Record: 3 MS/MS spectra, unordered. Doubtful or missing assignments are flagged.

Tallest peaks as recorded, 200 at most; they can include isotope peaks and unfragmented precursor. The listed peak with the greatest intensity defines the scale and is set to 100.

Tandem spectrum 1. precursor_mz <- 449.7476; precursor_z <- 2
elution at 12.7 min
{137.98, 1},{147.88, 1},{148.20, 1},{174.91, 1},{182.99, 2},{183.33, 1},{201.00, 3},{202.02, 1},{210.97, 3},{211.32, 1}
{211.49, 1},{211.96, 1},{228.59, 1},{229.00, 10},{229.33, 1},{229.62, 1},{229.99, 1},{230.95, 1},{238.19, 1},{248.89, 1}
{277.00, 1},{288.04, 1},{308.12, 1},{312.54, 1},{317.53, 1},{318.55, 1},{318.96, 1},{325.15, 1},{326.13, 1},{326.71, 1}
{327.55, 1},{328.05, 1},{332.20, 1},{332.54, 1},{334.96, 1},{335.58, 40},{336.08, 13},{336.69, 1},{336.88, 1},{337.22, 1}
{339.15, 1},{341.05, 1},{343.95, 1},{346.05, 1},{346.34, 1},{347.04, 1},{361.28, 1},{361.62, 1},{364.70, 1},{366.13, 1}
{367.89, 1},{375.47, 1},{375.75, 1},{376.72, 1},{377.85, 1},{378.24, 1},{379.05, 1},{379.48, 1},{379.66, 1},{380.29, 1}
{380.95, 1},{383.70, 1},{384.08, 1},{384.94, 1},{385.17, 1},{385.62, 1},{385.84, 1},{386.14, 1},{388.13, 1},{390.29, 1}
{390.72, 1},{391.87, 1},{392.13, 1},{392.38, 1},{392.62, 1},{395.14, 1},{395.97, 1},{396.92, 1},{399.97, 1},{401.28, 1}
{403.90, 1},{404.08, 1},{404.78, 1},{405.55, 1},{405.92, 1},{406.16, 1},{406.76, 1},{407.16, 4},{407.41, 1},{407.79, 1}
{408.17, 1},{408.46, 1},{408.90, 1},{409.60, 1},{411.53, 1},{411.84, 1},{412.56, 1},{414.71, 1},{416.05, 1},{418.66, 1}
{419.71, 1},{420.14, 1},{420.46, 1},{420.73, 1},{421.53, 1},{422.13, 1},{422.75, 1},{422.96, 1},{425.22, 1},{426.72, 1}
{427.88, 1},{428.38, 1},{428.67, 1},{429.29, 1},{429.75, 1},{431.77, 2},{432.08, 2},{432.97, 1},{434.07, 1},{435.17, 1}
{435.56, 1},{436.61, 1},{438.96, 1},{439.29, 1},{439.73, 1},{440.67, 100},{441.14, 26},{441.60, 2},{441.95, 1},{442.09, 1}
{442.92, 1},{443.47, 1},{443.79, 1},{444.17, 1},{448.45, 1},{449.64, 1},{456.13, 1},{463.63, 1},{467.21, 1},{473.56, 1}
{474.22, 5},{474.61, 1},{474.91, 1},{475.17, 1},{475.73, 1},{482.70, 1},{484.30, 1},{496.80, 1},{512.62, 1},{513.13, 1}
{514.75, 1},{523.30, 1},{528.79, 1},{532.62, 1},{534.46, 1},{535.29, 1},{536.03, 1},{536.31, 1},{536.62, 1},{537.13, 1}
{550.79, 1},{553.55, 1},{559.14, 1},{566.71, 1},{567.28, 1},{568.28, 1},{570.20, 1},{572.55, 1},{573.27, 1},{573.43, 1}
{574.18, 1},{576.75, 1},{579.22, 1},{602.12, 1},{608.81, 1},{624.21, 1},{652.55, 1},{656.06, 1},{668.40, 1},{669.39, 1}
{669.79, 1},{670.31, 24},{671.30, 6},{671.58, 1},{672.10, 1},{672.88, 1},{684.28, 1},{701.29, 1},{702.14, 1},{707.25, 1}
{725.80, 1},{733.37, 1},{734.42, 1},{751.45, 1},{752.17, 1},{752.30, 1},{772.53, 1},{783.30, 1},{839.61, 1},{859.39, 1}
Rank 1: no confident match
Precursor neutral mass: 897.481 Da

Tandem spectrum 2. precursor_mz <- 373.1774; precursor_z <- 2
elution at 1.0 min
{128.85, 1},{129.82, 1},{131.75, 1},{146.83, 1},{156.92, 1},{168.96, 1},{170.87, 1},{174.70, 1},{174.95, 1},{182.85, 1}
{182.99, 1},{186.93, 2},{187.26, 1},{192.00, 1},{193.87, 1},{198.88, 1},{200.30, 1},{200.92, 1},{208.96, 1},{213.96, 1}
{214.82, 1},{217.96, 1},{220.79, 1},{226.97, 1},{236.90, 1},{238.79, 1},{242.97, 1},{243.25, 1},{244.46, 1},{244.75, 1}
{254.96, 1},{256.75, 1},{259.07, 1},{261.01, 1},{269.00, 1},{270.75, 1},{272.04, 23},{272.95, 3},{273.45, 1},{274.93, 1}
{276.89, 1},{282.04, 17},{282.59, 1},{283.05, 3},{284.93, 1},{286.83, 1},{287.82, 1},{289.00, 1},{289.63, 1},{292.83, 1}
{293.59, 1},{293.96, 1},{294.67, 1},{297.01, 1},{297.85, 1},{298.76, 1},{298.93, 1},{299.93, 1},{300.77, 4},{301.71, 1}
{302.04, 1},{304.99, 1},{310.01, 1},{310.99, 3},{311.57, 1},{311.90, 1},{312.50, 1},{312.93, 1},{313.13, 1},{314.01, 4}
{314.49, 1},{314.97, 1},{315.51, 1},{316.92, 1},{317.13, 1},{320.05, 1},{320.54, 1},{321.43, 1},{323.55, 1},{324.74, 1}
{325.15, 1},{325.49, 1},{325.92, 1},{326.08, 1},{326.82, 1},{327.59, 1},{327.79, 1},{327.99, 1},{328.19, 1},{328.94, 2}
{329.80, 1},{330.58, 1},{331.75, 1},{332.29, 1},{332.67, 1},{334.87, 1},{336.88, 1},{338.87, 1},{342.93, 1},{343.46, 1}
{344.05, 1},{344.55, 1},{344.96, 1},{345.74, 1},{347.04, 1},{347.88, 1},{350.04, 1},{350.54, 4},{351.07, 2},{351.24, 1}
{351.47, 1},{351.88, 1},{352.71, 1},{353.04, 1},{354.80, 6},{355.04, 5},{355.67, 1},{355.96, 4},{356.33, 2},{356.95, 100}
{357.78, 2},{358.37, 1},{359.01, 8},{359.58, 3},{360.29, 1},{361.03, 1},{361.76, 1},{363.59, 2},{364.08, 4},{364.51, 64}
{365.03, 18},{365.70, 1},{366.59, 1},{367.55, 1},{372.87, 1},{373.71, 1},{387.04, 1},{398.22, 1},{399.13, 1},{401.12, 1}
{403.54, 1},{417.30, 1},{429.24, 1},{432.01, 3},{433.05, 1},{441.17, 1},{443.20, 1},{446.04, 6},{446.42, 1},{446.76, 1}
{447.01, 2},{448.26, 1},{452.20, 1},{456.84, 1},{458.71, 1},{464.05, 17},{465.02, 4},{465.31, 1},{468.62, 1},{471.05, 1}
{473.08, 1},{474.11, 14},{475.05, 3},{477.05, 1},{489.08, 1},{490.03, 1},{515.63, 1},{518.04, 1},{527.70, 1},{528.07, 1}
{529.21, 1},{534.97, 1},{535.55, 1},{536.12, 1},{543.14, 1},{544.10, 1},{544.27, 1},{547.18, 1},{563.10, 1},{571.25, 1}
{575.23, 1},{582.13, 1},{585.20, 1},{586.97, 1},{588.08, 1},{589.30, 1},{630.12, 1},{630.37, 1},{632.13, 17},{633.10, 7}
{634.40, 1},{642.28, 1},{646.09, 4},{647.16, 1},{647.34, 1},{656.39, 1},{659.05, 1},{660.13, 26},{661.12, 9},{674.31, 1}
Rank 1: no reliable match
Precursor neutral mass: 744.340 Da

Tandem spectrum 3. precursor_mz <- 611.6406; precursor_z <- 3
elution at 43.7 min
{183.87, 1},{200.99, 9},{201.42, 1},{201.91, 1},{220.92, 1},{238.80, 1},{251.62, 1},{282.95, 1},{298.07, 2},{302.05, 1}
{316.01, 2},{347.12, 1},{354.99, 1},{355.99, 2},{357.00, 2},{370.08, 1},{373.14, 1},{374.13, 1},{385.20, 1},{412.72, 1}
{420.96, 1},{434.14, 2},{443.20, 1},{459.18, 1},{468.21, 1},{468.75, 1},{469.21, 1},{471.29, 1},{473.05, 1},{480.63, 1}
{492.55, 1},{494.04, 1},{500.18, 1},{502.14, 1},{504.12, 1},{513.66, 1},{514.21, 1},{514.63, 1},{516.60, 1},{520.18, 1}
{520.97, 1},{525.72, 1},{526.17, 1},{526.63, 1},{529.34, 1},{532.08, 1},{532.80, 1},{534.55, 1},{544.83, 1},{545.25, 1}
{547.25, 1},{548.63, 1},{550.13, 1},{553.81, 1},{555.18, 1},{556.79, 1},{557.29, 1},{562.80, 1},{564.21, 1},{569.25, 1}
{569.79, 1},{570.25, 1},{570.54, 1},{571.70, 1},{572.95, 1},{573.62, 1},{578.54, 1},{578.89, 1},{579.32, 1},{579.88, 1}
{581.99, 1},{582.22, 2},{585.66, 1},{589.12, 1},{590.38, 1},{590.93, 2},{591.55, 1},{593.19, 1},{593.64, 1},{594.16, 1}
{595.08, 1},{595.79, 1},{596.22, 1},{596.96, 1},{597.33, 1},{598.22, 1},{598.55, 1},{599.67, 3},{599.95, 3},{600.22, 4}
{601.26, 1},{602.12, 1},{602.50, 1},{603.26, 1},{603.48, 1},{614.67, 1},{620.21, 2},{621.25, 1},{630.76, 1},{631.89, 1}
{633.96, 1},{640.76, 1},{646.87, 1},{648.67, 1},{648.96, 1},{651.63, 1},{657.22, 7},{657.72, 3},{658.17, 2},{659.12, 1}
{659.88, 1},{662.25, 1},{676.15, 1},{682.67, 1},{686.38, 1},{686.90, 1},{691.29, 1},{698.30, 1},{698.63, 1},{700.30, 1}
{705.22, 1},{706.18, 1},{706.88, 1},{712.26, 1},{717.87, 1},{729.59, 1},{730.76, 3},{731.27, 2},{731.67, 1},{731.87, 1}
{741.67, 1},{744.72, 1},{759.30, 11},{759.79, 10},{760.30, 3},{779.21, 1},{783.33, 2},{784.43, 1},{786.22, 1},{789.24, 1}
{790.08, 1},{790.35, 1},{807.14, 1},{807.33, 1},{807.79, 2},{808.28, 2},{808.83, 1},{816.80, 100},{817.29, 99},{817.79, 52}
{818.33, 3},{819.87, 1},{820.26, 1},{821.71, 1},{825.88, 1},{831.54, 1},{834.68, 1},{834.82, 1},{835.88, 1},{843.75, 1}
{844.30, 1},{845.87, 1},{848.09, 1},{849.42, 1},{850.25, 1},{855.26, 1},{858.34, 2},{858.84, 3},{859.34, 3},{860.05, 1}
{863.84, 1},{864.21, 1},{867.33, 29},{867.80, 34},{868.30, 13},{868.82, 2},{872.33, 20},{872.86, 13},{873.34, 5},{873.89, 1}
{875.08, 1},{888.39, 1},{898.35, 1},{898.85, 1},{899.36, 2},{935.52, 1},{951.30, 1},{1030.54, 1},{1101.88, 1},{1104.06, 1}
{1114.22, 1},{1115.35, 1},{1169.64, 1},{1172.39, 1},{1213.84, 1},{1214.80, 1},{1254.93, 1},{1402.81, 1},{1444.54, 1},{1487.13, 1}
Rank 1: VTDGFSSLKDYWSTVK
Estimated probability: 0.99
Precursor error: +0.4 ppm
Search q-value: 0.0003
Species: Homo sapiens
Precursor neutral mass: 1831.900 Da
Explained peaks:
y11^2+: 657.22
y12^2+: 730.76
y13^2+: 759.30
y14^2+: 816.80
y15^2+: 867.80
b2: 200.99
y15-18^2+: 858.34

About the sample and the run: The material is from Homo sapiens. The enzyme used for digestion was trypsin. Fragmentation: CID; instrument: LTQ Orbitrap Velos. The fragment scans are low resolution (about ±0.5 m/z).